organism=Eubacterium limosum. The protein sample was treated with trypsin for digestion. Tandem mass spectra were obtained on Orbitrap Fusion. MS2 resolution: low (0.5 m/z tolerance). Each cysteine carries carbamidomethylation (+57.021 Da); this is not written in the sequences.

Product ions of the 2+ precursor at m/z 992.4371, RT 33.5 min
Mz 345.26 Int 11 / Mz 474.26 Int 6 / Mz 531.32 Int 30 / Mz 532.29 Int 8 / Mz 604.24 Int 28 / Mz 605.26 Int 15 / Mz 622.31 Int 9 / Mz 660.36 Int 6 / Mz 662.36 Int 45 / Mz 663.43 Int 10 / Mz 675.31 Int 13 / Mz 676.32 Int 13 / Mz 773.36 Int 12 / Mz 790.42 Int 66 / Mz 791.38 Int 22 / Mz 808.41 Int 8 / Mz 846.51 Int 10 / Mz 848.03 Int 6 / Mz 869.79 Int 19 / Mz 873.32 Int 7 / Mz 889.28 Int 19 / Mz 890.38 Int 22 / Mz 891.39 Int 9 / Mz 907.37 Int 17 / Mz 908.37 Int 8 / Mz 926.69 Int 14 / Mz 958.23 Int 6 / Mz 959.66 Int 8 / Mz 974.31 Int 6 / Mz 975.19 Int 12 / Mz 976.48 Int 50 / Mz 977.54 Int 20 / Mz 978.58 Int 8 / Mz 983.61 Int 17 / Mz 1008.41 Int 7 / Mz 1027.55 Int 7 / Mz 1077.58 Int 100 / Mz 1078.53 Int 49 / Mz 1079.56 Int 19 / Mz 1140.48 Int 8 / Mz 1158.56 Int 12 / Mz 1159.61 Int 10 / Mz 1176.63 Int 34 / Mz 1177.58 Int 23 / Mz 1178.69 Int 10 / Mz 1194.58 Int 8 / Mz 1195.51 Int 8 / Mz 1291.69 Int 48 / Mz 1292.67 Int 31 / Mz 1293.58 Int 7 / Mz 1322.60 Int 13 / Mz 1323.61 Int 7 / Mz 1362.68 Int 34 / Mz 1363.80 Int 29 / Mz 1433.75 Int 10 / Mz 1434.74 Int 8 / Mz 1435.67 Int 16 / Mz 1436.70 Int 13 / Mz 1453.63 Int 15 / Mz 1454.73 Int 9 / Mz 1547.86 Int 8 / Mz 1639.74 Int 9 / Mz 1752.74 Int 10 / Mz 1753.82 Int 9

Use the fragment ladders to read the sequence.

The precursor at m/z 992.4371 with charge 2+ has a neutral mass of 1982.860 Da.

y-ion series, C-terminus onward, starting at 19.018 (water plus a proton):
y? 345.26: +326.24 = perhaps Y + Y
y? 474.26: +129.00 = E
y? 531.32: +57.06 = G
y? 662.36: +131.04 = M
y? 790.42: +128.06 = K/Q
y? 976.48: +186.06 = W
y? 1077.58: +101.10 = T
y? 1176.63: +99.05 = V
y? 1291.69: +115.06 = D
y? 1362.68: +70.99 = A
y? 1433.75: +71.07 = A
y? 1547.86: +114.11 = N
What remains between the final y ion and the whole peptide (MH+)? 436.01 = a gap of unknown composition

From a start of one proton (1.007), the b ions read from the N-terminal end:
b? 622.31: +621.30 = a gap of unknown composition
b? 808.41: +186.10 = perhaps W, or A + D, or E + G, or S + V (order unknown)
b? 907.37: +98.96 = V
b? 1008.41: +101.04 = T
b? 1194.58: +186.17 = W
b? 1322.60: +128.02 = K/Q
b? 1453.63: +131.03 = M
b? 1639.74: +186.11 = perhaps W, or A + D, or E + G, or S + V (order unknown)
b? 1752.74: +113.00 = L/I
Subtract the last b ion from the whole peptide (MH+, less water): 213.12 = perhaps G + R, or N + V (order unknown)

Together the steps give [gap 436.01]NAADVTW(K/Q)MGEL[gap 213.12], with each open stretch written as its mass. Leu and Ile weigh the same, so both are written L.

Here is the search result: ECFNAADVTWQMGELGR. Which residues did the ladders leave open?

436.01: EC(+57.02)F, 436.142 by calculation
213.12: GR, 213.123 by calculation
Whole peptide: calculated 1982.861 Da, measured 1982.860.

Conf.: very high, 99%
Fragment annotation:
y3	345.26
y4	474.26
y5	531.32
y6	662.36
y7	790.42
y8	976.48
y9	1077.58
y10	1176.63
y11	1291.69
y12	1362.68
y13	1433.75
y14	1547.86
y15(2+)	848.03
b5	622.31
b7	808.41
b8	907.37
b9	1008.41
b10	1194.58
b11	1322.60
b12	1453.63
b14	1639.74
b15	1752.74
y7-NH3	773.36
y10-H2O	1158.56
b5-H2O	604.24
b6-H2O	675.31
b6-NH3	676.32
b8-NH3	890.38
b12-H2O	1435.67
precursor-H2O(2+)	983.61
y5 iso1	532.29
y6 iso1	663.43
b8-NH3 iso1	891.39
b8 iso1	908.37
y8 iso1	977.54
y9 iso1	1078.53
y10 iso1	1177.58
y11 iso1	1292.67
b11 iso1	1323.61
y12 iso1	1363.80
y13 iso1	1434.74
b12-H2O iso1	1436.70
b12 iso1	1454.73
b15 iso1	1753.82